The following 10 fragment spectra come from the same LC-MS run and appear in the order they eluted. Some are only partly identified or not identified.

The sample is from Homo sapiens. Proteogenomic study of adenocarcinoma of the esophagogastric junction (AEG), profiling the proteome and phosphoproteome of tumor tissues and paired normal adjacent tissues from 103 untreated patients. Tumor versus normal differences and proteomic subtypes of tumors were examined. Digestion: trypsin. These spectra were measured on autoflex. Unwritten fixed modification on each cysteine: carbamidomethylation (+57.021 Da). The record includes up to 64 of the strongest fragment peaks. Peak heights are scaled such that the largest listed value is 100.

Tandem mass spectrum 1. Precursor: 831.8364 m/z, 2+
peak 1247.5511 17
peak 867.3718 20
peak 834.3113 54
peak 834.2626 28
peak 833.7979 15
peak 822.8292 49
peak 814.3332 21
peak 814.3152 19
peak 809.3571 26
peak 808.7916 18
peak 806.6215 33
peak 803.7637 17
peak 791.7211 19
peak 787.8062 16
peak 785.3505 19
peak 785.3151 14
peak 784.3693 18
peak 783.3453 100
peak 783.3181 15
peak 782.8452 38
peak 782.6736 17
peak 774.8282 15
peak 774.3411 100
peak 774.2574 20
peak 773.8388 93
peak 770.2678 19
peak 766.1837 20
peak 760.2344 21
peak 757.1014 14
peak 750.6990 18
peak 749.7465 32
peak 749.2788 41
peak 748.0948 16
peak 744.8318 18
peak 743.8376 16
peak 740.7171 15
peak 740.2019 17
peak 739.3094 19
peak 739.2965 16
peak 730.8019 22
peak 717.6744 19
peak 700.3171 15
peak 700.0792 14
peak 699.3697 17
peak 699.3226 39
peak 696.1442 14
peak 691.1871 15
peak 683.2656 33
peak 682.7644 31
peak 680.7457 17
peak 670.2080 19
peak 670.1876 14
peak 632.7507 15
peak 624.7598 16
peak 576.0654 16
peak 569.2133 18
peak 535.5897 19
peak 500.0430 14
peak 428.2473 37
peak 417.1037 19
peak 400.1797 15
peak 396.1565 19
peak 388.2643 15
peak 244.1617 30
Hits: {"GEIKDS[Phospho]SPSSS[Phospho]PSPK": "unlikely", "GEIKDS[Phospho]SPS[Phospho]SSPSPK": "unlikely", "GEIKDSS[Phospho]PSSS[Phospho]PSPK": "unlikely"}
Same sequence; the site is what is uncertain.
Peak annotations (best match): 822.8292 (prec-H2O 2+), 699.3226 (b7-H3PO4), 782.8452 (prec-H3PO4 2+), 428.2473 (b4), 244.1617 (y2)

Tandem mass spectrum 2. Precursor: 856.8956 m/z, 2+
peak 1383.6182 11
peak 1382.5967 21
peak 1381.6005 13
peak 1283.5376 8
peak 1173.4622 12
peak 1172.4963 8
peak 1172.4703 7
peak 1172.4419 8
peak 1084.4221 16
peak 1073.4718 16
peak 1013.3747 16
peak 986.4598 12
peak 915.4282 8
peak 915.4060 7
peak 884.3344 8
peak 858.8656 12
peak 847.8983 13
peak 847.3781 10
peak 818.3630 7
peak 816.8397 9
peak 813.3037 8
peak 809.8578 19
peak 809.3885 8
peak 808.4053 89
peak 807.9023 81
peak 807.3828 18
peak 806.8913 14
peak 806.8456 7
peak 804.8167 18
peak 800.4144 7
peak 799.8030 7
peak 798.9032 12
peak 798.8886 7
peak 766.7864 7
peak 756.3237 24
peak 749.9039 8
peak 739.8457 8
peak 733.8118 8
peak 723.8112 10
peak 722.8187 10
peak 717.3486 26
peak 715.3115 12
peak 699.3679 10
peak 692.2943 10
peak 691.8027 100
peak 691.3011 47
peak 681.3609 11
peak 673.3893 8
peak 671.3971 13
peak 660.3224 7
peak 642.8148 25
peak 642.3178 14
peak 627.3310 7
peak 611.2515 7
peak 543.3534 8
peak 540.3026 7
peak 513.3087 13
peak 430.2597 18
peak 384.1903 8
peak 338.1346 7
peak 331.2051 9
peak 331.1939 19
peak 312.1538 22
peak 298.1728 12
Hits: {"RSS[Phospho]SLSDGGDAGLVPSK": "possible", "RS[Phospho]SSLSDGGDAGLVPSK": "possible"}
Same sequence; the site is what is uncertain.
Peak annotations (best match): 691.8027 (b14 2+), 808.4053 (prec-H3PO4 2+ iso1), 807.9023 (prec-H3PO4 2+), 642.8148 (b14-H3PO4 2+), 1382.5967 (b14), 331.1939 (y3), 430.2597 (y4), 847.8983 (prec-H2O 2+), 671.3971 (y7), 813.3037 (b7), 543.3534 (y5), 1283.5376 (b13), 611.2515 (b5)

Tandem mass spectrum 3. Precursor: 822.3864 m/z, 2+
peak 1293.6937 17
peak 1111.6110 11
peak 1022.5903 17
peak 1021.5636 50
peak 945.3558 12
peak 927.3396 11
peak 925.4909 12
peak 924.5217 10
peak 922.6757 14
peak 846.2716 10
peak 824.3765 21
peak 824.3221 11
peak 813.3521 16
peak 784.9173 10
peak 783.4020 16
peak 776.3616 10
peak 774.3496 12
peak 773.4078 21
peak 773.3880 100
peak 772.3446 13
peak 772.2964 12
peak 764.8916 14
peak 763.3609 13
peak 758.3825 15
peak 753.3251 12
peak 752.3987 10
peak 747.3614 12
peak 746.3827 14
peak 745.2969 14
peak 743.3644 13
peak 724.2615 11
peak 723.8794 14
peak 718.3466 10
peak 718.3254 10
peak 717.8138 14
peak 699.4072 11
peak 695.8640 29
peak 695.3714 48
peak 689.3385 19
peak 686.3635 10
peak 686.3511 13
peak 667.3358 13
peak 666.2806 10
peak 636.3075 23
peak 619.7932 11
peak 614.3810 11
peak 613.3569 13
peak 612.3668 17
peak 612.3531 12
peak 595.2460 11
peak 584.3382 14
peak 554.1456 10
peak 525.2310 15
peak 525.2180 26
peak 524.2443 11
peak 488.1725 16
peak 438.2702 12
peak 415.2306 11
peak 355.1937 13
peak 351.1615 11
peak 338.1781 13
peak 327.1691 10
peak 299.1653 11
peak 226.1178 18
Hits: {"SS[Phospho]PPSSPGPASPGPLTK": "possible", "S[Phospho]SPPSSPGPASPGPLTK": "unlikely", "SSPPSS[Phospho]PGPASPGPLTK": "unlikely"}
Same sequence; the site is what is uncertain.
Peak annotations (best match): 1021.5636 (y11), 695.3714 (y15 2+), 773.4078 (prec-H3PO4 2+), 226.1178 (int(GPA)), 612.3668 (y6), 525.2310 (b6-H3PO4), 945.3558 (b10), 699.4072 (y7), 351.1615 (b4-H3PO4), 776.3616 (b9-H3PO4), 924.5217 (y10), 686.3635 (y15-H2O 2+)

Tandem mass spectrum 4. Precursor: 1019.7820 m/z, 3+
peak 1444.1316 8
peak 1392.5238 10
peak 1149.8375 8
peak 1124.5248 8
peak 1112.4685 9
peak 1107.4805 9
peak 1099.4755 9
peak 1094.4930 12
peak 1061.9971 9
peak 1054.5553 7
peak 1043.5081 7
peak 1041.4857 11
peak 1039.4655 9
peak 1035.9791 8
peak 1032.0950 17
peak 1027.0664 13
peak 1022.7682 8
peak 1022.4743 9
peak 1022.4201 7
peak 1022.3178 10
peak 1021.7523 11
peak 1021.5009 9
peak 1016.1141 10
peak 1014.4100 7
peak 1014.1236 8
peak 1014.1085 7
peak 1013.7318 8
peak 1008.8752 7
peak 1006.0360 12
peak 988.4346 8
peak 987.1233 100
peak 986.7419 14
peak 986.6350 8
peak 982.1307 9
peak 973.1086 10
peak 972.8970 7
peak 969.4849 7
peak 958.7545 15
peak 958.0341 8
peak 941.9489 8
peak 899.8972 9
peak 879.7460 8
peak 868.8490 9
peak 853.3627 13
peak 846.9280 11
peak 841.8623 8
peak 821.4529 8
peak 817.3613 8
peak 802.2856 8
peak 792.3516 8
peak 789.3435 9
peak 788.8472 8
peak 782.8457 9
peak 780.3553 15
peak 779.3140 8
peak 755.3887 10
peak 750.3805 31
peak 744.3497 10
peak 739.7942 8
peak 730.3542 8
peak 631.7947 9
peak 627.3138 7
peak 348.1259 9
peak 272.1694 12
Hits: {"LESYRPDTDLS[Phospho]REDTGCNLQHISDR": "unlikely", "LESYRPDTDLSREDTGCNLQHIS[Phospho]DR": "unlikely", "LESYRPDTDLSREDT[Phospho]GCNLQHISDR": "unlikely", "LES[Phospho]YRPDTDLSREDTGCNLQHISDR": "unlikely"}
Same sequence; the site is what is uncertain.
Peak annotations (best match): 987.1233 (prec-H3PO4 3+), 755.3887 (y6), 1107.4805 (y19-H3PO4 2+), 941.9489 (y16-H3PO4 2+), 1124.5248 (y9-H2O), 627.3138 (y5), 1014.1085 (prec-NH3 3+)

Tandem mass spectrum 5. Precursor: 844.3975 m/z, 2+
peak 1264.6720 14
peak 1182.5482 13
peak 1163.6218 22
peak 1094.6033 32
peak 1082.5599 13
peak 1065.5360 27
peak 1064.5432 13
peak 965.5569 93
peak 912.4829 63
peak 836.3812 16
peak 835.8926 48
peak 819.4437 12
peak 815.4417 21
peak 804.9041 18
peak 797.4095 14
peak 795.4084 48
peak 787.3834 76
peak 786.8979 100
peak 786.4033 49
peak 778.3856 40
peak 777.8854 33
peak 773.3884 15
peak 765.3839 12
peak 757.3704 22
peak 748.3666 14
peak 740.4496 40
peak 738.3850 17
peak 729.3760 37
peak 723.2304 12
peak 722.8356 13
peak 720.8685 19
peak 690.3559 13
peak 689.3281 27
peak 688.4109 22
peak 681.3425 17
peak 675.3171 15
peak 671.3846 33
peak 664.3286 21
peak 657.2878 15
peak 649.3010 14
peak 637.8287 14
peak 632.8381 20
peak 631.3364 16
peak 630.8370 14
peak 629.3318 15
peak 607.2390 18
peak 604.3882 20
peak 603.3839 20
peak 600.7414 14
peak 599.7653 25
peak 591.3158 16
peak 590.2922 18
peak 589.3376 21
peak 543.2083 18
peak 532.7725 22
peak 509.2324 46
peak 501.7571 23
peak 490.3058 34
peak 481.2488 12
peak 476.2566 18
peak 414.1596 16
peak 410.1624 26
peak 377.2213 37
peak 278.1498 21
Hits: {"NPNTS[Phospho]EPQHLLVMK": "likely", "NPNT[Phospho]SEPQHLLVMK": "unlikely"}
Same sequence; the site is what is uncertain.
Peak annotations (best match): 965.5569 (y8), 787.3834 (y13 2+), 835.8926 (prec-NH3 2+), 795.4084 (prec-H3PO4 2+), 740.4496 (y6), 778.3856 (y13-H2O 2+), 377.2213 (y3), 490.3058 (y4), 1094.6033 (y9), 410.1624 (b4-NH3), 688.4109 (int(PQHLLV)), 1163.6218 (y10-H3PO4), 278.1498 (y2), 632.8381 (y11-H3PO4 2+), 603.3839 (y5), 543.2083 (b9 2+), 738.3850 (y13-H3PO4 2+), 1264.6720 (y11-H3PO4), 723.2304 (b6)

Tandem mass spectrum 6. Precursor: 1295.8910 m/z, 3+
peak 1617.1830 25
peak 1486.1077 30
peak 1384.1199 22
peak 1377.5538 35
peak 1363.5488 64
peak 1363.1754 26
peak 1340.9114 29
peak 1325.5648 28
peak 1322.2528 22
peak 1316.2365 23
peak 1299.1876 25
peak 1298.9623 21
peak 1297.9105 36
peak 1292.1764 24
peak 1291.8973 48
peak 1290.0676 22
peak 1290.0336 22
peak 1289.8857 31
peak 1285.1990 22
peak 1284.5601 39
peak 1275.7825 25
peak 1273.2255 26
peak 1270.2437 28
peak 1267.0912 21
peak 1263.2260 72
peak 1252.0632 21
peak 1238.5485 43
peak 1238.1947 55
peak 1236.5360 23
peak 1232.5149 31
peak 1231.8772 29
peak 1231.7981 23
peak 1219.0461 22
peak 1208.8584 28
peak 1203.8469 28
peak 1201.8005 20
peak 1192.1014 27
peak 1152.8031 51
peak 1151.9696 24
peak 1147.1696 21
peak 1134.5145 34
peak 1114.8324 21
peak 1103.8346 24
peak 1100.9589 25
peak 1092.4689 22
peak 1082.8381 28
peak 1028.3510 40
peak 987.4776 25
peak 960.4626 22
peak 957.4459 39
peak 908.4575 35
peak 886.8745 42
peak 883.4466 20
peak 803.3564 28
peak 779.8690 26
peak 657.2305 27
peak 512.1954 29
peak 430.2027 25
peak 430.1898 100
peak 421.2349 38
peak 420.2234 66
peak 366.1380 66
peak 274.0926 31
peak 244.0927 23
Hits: {"SSSPAPEFLASS[Phospho]PPDNKSPDEATAADQESEDDLSASR": "unlikely", "SSSPAPEFLASSPPDNKS[Phospho]PDEATAADQESEDDLSASR": "unlikely", "SSSPAPEFLAS[Phospho]SPPDNKSPDEATAADQESEDDLSASR": "unlikely"}
Same sequence; the site is what is uncertain.
Peak annotations (best match): 430.1898 (b5), 1263.2260 (prec-H3PO4 3+), 420.2234 (y4), 1289.8857 (prec-H2O 3+), 1232.5149 (b24 2+), 1208.8584 (y34 3+), 1325.5648 (b26 2+), 803.3564 (b8), 987.4776 (b10), 1236.5360 (y11), 244.0927 (b3-H2O), 1219.0461 (b25-H3PO4 2+)

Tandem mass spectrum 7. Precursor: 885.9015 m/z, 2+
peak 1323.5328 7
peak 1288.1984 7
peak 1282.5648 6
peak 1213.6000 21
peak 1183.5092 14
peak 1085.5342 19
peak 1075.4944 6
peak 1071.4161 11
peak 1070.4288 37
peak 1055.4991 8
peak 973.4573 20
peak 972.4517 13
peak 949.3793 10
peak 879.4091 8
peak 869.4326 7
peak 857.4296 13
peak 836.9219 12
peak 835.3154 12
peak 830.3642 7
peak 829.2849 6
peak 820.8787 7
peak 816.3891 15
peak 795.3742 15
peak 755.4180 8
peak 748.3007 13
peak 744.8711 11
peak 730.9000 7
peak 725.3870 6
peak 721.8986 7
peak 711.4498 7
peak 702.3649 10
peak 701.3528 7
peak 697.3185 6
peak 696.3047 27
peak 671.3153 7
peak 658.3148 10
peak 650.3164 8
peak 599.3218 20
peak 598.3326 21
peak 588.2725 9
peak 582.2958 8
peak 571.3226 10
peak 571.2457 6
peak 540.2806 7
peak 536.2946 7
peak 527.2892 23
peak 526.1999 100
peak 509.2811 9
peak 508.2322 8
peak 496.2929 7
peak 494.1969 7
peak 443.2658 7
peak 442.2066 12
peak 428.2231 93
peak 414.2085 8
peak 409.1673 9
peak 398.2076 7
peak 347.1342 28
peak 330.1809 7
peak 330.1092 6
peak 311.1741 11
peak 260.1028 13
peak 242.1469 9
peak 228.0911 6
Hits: {"MQSLQLDCVAVPSS[Phospho]R": "likely", "MQSLQLDCVAVPS[Phospho]SR": "unlikely"}
Same sequence; the site is what is uncertain.
Peak annotations (best match): 526.1999 (y4), 428.2231 (y4-H3PO4), 1070.4288 (y9), 347.1342 (b3), 696.3047 (y6), 527.2892 (y5-H3PO4), 1213.6000 (y11-H3PO4), 598.3326 (y6-H3PO4), 1085.5342 (y10-H3PO4), 795.3742 (y7), 816.3891 (b7), 1183.5092 (y10), 972.4517 (y9-H3PO4), 260.1028 (b2), 857.4296 (y8-H3PO4), 836.9219 (prec-H3PO4 2+), 442.2066 (b4-H2O), 242.1469 (int(LQ)), 588.2725 (b5), 701.3528 (b6), 571.2457 (b5-NH3), 1075.4944 (b9), 330.1092 (b3-NH3)

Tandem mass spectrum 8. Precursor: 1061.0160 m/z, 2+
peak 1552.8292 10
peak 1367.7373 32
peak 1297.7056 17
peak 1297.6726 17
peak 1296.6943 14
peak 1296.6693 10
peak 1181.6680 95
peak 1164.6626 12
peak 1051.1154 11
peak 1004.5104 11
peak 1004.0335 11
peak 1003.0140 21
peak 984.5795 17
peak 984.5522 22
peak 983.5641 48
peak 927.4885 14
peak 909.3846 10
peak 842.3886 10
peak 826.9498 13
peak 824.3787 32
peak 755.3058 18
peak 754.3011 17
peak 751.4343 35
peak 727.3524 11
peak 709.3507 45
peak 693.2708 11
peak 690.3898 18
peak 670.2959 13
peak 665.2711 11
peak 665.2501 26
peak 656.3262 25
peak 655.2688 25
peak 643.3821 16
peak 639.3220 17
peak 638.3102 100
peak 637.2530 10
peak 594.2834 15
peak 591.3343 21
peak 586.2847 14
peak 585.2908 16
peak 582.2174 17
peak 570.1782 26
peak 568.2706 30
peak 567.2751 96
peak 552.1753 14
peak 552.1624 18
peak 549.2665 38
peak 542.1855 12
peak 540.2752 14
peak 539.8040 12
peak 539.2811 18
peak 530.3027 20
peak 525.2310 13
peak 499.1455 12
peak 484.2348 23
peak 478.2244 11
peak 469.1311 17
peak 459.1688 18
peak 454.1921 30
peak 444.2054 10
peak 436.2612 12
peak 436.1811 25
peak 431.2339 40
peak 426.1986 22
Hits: {"ATS[Phospho]ETLAADPTPAATIVHFK": "possible", "AT[Phospho]SETLAADPTPAATIVHFK": "possible"}
Same sequence; the site is what is uncertain.
Peak annotations (best match): 1181.6680 (y11), 983.5641 (y9), 431.2339 (y3), 1367.7373 (y13), 665.2501 (b6-H2O), 570.1782 (b5), 656.3262 (b7-H3PO4), 591.3343 (y11 2+), 530.3027 (y4), 539.2811 (int(PTPAAT)), 754.3011 (b7), 469.1311 (b4), 1297.7056 (y12 iso1), 643.3821 (y5), 585.2908 (b6-H3PO4), 552.1753 (b5-H2O), 1296.6943 (y12), 826.9498 (y16 2+), 542.1855 (a5), 1164.6626 (y11-NH3), 727.3524 (b8-H3PO4), 842.3886 (b9-H3PO4)

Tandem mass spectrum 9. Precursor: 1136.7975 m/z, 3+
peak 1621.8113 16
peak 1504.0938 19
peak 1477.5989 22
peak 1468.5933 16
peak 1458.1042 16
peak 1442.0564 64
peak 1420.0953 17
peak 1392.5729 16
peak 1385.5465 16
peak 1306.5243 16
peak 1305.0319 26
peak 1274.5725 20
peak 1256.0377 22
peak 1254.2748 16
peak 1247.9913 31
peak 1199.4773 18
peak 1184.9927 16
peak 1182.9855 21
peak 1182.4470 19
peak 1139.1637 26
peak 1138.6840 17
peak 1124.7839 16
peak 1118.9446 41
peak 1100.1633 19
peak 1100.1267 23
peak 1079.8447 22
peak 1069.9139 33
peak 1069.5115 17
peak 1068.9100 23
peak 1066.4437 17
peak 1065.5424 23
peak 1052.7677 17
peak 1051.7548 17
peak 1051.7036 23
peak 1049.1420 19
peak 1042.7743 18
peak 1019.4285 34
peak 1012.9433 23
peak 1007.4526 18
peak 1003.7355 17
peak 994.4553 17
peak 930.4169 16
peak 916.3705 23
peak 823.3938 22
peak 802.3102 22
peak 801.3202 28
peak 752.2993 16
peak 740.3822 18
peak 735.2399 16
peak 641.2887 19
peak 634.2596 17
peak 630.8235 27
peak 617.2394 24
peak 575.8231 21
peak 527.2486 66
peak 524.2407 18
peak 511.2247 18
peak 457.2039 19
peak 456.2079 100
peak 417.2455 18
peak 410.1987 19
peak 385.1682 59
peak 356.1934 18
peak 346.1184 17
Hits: {"[Acetyl]-AAAEAANCIMEVSCGQAESS[Phospho]EKPNAEDMTSK": "unlikely", "[Acetyl]-AAAEAANCIMEVSCGQAESSEKPNAEDMTS[Phospho]K": "unlikely", "[Acetyl]-AAAEAANCIMEVSCGQAES[Phospho]SEKPNAEDMTSK": "unlikely", "[Acetyl]-AAAEAANCIMEVSCGQAESSEKPNAEDMT[Phospho]SK": "unlikely"}
Same sequence; the site is what is uncertain.
Peak annotations (best match): 456.2079 (b5), 527.2486 (b6), 385.1682 (b4), 1019.4285 (y19-H3PO4 2+), 1247.9913 (y22 2+), 801.3202 (b8), 916.3705 (y16 2+), 1504.0938 (y27-NH3 2+), 641.2887 (b7), 346.1184 (int(ANC)), 1051.7548 (y28 3+), 752.2993 (y13 2+), 1392.5729 (y25-H3PO4 2+), 1468.5933 (y26-NH3 2+)

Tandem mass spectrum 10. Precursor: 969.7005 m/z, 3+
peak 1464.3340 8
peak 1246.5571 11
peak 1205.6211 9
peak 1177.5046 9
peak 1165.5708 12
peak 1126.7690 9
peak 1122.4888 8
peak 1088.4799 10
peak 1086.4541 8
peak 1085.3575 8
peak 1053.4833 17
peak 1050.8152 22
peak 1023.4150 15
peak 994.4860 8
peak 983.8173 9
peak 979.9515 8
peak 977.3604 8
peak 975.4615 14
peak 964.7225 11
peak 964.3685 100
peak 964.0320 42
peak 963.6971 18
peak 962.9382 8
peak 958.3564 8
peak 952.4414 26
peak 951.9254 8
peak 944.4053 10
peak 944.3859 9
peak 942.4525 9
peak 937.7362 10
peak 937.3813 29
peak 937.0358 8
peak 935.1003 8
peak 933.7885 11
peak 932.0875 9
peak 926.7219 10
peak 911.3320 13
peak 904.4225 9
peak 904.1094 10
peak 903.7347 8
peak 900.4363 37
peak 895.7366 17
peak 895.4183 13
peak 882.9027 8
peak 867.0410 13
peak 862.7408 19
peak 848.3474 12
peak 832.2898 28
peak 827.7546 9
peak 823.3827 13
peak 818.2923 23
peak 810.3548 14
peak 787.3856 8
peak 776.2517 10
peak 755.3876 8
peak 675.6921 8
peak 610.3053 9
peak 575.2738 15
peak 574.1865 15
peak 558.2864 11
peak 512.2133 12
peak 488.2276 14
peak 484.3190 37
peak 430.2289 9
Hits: {"ECDRS[Phospho]HS[Phospho]GSSSSLLSAGCFFGDEVR": "unlikely", "ECDRS[Phospho]HSGS[Phospho]SSSLLSAGCFFGDEVR": "unlikely", "ECDRS[Phospho]HSGSSS[Phospho]SLLSAGCFFGDEVR": "unlikely", "ECDRS[Phospho]HSGSS[Phospho]SSLLSAGCFFGDEVR": "unlikely"}
Same sequence; the site is what is uncertain.
Peak annotations (best match): 964.3685 (prec-NH3 3+ iso1), 964.0320 (prec-NH3 3+), 832.2898 (b14 2+), 963.6971 (prec-H2O 3+), 575.2738 (y5), 911.3320 (b16 2+), 1086.4541 (y9), 937.0358 (prec-H3PO4 3+), 675.6921 (b11 2+)